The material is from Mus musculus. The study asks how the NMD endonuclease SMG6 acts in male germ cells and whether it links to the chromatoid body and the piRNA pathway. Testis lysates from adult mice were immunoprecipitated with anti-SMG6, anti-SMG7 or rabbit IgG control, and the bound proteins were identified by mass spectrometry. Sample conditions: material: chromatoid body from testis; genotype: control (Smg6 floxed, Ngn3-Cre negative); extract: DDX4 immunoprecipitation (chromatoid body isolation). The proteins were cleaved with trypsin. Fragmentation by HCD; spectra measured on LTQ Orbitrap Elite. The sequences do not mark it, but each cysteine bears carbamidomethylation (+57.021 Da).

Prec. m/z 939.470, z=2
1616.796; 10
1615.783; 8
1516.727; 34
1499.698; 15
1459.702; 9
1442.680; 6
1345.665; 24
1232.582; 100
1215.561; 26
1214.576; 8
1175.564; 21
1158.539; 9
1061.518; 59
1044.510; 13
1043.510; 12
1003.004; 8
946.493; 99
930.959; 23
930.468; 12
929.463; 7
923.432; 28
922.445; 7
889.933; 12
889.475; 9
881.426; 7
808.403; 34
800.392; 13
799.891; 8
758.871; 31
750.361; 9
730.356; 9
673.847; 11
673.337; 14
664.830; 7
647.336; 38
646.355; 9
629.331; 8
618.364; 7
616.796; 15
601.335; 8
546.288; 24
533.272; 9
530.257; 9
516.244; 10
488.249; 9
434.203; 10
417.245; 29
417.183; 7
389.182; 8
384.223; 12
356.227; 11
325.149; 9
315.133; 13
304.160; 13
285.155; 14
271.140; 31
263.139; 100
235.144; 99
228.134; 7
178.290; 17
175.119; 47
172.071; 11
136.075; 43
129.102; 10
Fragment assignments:
mz,ion
175.119,y1
304.160,y2
417.245,y3
546.288,y4
647.336,y5
889.475,y7
946.493,y8
1061.518,y9
1175.564,y10
1232.582,y11
616.796,y11^2+
1345.665,y12
673.337,y12^2+
1459.702,y13
730.356,y13^2+
1516.727,y14
758.871,y14^2+
1615.783,y15
808.403,y15^2+
889.933,y16^2+
263.139,b2
533.272,b5
646.355,b6
929.463,y8-NH3
1043.510,y9-H2O
1158.539,y10-NH3
1215.561,y11-NH3
664.830,y12-NH3^2+
1442.680,y13-NH3
1499.698,y14-NH3
750.361,y14-NH3^2+
799.891,y15-NH3^2+
881.426,y16-NH3^2+
516.244,b5-NH3
629.331,b6-NH3
800.392,b8-NH3
1214.576,b12-NH3
235.144,a2
930.468,precursor-H2O^2+
930.959,precursor-NH3^2+
172.071,internal-GN
228.134,internal-NL
271.140,internal-VGN
285.155,internal-GNL
384.223,internal-VGNL
434.203,internal-YVGN
136.075,imm Y
1044.510,y9-H2O 13C
1616.796,y15 13C
What it could be:
1) VYVGNLGNN(+0.98)GNKTELER (near certain, 99%)
Modified residues: deamidation on N9 | Bonds covered: 15 of 16 | Species: Mus musculus | Residues whose order the peaks leave open: N11-K12